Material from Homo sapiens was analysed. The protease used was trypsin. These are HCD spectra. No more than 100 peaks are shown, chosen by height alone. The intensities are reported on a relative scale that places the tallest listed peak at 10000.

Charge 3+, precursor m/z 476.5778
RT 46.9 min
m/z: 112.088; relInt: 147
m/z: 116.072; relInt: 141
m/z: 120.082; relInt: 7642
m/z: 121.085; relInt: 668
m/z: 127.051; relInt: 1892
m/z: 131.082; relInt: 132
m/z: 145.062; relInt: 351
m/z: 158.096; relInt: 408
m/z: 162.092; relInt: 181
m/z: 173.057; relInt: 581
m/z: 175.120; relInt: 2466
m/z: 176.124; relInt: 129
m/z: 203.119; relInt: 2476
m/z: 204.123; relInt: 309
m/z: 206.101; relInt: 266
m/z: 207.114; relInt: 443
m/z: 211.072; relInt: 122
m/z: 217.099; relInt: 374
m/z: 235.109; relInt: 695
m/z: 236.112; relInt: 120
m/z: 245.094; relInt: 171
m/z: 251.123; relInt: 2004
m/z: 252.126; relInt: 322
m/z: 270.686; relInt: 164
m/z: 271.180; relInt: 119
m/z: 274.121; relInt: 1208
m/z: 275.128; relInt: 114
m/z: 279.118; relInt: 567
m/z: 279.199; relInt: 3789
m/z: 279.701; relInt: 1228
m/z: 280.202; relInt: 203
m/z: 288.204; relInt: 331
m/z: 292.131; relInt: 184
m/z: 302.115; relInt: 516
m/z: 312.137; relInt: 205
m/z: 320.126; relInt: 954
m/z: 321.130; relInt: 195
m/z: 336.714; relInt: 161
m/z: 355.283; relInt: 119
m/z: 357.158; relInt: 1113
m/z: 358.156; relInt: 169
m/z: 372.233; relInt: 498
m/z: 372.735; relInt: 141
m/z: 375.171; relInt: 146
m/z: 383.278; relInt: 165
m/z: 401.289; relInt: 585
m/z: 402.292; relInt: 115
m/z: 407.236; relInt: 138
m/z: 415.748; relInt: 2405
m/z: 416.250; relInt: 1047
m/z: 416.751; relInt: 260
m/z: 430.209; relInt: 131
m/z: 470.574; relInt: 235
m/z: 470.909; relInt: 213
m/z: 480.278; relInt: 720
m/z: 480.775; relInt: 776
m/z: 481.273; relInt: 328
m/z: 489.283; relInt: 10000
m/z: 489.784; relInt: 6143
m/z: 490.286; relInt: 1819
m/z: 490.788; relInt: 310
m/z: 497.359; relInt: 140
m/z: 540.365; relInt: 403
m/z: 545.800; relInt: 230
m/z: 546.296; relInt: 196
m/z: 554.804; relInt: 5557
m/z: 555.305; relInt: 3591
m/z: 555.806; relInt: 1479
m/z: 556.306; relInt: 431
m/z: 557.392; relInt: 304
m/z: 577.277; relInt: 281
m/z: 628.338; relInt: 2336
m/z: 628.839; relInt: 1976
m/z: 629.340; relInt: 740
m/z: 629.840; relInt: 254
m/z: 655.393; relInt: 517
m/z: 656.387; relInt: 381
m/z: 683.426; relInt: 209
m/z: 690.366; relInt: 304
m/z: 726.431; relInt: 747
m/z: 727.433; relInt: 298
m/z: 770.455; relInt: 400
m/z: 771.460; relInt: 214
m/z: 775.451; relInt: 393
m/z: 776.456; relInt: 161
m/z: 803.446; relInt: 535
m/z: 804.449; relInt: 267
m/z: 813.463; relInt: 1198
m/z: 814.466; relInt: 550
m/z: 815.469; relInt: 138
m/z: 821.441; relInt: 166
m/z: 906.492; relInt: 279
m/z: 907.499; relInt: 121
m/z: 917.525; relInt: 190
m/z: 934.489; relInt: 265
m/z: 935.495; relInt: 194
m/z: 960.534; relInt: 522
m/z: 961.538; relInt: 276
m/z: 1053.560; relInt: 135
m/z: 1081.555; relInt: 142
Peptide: GDFMFSADRLIR
Assignment confidence: 0.99
Mods: none
Calculated mass: 1426.7027 Da
Explained intensity: 84%
Bonds covered: 10 of 11
From protein: Uracil phosphoribosyltransferase homolog (UPRT, Q96BW1)
Position in protein: 134-145
Observed mass: 1426.712 Da
Peak assignments: y1 (175.120) | y2 (288.204) | y3 (401.289) | y4 (557.392) | y4++ (279.199) | y5++ (336.714) | y6++ (372.233) | y7++ (415.748) | y8++ (489.283) | y9++ (554.804) | y10++ (628.338) | b2 (173.057) | b3 (320.126) | y1-NH3 (158.096) | y2-NH3 (271.180) | y3-H2O (383.278) | y4-NH3 (540.365) | y4-NH3++ (270.686) | y5-NH3 (655.393) | y6-NH3 (726.431) | y7-NH3 (813.463) | y7-NH3++ (407.236) | y8-NH3 (960.534) | y8-H2O++ (480.278) | y8-NH3++ (480.775) | y9-H2O++ (545.800) | b3-H2O (302.115) | a2 (145.062) | a3 (292.131) | prec-H2O+++ (470.574) | internal FS-CO (207.114) | internal FS-H2O (217.099) | internal FS (235.109) | internal FM-CO (251.123) | internal FM (279.118) | internal SADR (430.209) | imm. R-NH3 (112.088) | imm. F (120.082) | imm. F M+1 (121.085) | y1 M+1 (176.124) | internal FS M+1 (236.112) | internal FM-CO M+1 (252.126) | y4++ M+1 (279.701) | y4++ M+2 (280.202) | b3 M+1 (321.130) | y6++ M+1 (372.735) | y3 M+1 (402.292) | y7++ M+1 (416.250) | y7++ M+2 (416.751) | prec-H2O+++ M+1 (470.909) | y8-NH3++ M+1 (481.273) | y8++ M+1 (489.784) | y8++ M+2 (490.286) | y8++ M+3 (490.788) | y9++ M+1 (555.305) | y9++ M+2 (555.806) | y9++ M+3 (556.306) | y10++ M+1 (628.839) | y10++ M+2 (629.340) | y10++ M+3 (629.840) | y6-NH3 M+1 (727.433) | y7-NH3 M+1 (814.466) | y7-NH3 M+2 (815.469) | y8-NH3 M+1 (961.538)